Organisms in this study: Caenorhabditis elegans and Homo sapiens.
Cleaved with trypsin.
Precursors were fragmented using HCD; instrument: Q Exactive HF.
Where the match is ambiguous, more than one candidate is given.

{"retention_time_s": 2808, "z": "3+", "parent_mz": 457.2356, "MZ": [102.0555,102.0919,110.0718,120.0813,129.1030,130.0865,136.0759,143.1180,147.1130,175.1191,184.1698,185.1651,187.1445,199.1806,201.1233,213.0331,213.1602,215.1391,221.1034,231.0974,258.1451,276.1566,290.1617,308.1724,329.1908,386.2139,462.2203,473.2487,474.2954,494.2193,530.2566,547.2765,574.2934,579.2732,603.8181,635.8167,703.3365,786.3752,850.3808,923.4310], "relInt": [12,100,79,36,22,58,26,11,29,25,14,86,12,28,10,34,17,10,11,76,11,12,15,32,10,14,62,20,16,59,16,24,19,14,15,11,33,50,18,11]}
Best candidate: VLGIHM(ox)ETSGPGR (0.99)
PTMs: oxidation on M6 | Molecular formula: C57H96N18O19S | Monoisotopic mass: 1368.6820 Da | Precursor mass error: +2.2 ppm | Cleavages seen: 10 of 12 | Taxon: Caenorhabditis elegans | Precursor neutral mass: 1368.685 Da
Annotation:
102.0555  immonium E
110.0718  immonium H
175.1191  y1
185.1651  a2
213.1602  b2
308.1724  internal-GIH
329.1908  y3
386.2139  y4
462.2203  y9-64(2+)
473.2487  y5
494.2193  y9(2+)
547.2765  y11-64(2+)
574.2934  y6
579.2732  y11(2+)
603.8181  y12-64(2+)
635.8167  y12(2+)
703.3365  y7
786.3752  y8-64
850.3808  y8
923.4310  y9-64